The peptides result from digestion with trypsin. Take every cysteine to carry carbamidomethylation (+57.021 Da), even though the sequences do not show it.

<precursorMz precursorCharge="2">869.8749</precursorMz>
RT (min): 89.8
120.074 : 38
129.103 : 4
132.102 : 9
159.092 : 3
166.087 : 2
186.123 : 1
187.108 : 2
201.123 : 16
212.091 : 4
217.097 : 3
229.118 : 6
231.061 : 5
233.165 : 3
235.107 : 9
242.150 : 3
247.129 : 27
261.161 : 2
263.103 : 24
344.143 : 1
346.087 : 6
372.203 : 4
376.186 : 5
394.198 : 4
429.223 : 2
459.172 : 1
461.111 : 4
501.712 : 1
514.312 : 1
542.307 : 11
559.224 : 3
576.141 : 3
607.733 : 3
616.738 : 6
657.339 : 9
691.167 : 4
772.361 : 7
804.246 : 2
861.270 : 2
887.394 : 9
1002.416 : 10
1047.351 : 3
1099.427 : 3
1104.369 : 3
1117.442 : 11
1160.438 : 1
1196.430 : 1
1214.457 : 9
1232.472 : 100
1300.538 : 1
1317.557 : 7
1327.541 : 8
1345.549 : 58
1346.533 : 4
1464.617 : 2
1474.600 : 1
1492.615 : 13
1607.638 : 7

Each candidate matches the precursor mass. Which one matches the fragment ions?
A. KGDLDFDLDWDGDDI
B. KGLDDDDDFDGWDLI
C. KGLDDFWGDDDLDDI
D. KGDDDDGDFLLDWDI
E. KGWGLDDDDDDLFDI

The answer is E, KGWGLDDDDDDLFDI. Match counts for b and y ions: 5 for A, 3 for B, 5 for C, 5 for D and 19 for E.

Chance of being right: 99%
Labelled peaks:
132.102  y1
159.092  immonium W
186.123  b2
229.118  y2-H2O
231.061  internal-DD
233.165  internal-LF-CO
235.107  internal-FD-CO
247.129  y2
261.161  internal-LF
263.103  internal-FD
344.143  internal-LDD
346.087  internal-DDD
372.203  b3
376.186  y3-H2O
394.198  y3
429.223  b4
459.172  internal-LDDD
461.111  internal-DDDD
501.712  b9++
514.312  a5
542.307  b5
559.224  b10++
607.733  b11-H2O++
616.738  b11++
657.339  b6
772.361  b7
887.394  b8
1002.416  b9
1099.427  b10-H2O
1117.442  b10
1214.457  b11-H2O
1232.472  b11
1317.557  a12
1327.541  b12-H2O
1345.549  b12
1464.617  a13
1474.600  b13-H2O
1492.615  b13
1607.638  b14